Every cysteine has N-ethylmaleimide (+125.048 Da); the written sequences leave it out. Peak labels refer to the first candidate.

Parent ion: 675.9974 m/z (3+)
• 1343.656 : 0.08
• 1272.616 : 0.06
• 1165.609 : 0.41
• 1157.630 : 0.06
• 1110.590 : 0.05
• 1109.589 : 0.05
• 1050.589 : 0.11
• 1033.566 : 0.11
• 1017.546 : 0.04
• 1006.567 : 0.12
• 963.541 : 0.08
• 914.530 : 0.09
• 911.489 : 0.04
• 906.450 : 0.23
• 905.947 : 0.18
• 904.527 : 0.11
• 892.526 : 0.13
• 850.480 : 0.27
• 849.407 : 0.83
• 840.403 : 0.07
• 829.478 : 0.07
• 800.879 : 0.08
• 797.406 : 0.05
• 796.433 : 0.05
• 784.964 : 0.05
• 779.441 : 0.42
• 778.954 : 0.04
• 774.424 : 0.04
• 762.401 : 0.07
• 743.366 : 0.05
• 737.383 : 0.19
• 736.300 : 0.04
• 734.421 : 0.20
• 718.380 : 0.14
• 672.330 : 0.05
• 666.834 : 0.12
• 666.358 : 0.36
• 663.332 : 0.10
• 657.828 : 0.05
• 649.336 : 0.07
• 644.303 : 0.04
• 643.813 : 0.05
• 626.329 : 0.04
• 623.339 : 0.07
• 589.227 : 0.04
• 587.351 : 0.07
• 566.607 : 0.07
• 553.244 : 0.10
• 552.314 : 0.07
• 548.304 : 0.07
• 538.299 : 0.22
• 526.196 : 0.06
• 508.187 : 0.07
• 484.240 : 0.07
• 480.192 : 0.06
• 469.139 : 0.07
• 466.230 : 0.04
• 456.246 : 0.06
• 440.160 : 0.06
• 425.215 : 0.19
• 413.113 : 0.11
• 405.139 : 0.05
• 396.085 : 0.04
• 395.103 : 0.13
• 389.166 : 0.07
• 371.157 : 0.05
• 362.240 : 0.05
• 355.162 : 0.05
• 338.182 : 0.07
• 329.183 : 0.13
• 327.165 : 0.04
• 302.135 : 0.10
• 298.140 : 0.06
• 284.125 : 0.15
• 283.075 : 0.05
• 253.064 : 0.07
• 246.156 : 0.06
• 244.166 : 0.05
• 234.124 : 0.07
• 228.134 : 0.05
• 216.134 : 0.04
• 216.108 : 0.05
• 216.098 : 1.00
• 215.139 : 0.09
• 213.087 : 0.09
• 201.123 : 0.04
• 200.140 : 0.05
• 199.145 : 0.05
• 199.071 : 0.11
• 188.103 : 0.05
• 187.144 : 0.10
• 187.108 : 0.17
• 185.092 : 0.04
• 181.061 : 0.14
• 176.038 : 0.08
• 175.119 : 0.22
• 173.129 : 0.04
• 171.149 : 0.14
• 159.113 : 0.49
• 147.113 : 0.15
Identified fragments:
y1	147.113
y3	362.240
y5	548.304
y6	663.332
y7	762.401
y8^2	425.215
y10	1109.589
y11	1272.616
y12	1343.656
y12^2	672.330
y14^2	743.366
y15^2	800.879
y16^2	849.407
y16^3	566.607
y17^2	905.947
b2	216.098
b3	329.183
y16-18^2	840.403
b2-17	199.071
a2	188.103
internal PDA	284.125
internal SVD	302.135
internal PDAA	355.162
internal PDAAAM[Dioxidation]	589.227
y17^2 isotope	906.450
y10 isotope	1110.590
Proposed sequence: SQLPDAAAM[Dioxidation]FLSVDADSKK (confidence 0.90)
Modifications: dioxidation on M9 | Error: -1.0 ppm | Share of listed intensity explained: 35% | Backbone bonds with an ion: 13 of 18 | Precursor neutral mass: 2024.970 Da | Residues the ladder does not order: S1-Q2, F10-L11, A15-D16, S17-K18

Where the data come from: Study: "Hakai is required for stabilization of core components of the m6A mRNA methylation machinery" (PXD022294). Species: Drosophila melanogaster. Experimental condition: strain: S2R+; material: cells; genotype: control knockdown (lacZ dsRNA). Digestion protease: trypsin. Setup: Q Exactive Plus, HCD.